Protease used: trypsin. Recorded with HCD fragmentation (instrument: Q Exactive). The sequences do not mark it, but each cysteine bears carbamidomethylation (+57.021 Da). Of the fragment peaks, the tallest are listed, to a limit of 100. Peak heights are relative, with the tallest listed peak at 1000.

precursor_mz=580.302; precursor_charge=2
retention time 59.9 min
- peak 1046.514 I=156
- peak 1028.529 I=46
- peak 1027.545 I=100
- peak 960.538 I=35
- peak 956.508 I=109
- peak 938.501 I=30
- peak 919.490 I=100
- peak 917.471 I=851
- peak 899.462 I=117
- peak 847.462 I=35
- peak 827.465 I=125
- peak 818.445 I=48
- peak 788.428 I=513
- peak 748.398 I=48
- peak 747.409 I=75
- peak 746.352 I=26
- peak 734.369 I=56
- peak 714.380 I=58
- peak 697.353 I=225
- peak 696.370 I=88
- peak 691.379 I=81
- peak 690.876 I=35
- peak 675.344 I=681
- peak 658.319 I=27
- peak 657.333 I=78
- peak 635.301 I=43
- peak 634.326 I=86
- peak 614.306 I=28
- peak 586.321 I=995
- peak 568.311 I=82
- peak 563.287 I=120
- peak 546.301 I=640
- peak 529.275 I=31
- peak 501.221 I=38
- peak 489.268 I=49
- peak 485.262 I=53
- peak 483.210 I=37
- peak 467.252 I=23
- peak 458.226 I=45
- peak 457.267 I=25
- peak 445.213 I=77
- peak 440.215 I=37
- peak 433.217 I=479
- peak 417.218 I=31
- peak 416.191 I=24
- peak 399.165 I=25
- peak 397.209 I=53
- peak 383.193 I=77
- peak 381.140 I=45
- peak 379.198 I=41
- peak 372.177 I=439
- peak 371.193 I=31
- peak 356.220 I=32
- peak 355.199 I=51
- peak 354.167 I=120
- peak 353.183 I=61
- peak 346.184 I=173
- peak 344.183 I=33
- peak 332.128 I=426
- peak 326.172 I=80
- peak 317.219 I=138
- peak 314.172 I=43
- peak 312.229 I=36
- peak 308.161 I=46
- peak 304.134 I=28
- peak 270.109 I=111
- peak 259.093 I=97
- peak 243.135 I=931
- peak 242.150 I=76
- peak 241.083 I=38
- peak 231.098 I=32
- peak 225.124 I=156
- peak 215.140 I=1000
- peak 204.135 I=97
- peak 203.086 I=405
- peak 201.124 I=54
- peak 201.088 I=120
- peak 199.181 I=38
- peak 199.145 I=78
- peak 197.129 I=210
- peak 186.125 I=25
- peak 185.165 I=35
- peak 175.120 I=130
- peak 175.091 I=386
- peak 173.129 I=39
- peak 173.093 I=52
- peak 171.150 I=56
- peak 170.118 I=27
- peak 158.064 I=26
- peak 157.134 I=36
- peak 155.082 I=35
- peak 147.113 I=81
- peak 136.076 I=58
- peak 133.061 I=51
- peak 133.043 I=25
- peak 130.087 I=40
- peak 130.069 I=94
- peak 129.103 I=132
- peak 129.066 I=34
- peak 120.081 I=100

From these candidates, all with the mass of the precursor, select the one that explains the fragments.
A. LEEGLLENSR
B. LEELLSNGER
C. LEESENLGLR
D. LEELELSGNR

Best fit: D

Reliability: 99%
Peaks accounted for: y1 (175.120) | y3 (346.184) | y4 (433.217) | y5 (546.301) | y6 (675.344) | y7 (788.428) | y8 (917.471) | y9 (1046.514) | b2 (243.135) | b3 (372.177) | b4 (485.262) | b5 (614.306) | y4-NH3 (416.191) | y5-NH3 (529.275) | y6-H2O (657.333) | y6-NH3 (658.319) | y8-H2O (899.462) | b2-H2O (225.124) | b3-H2O (354.167) | b4-H2O (467.252) | a2 (215.140) | a3 (344.183) | a4 (457.267) | int. LS-CO (173.129) | int. LS (201.124) | int. EE-CO (231.098) | int. EE-H2O (241.083) | int. EE (259.093) | int. LEL (356.220) | int. EELE (501.221)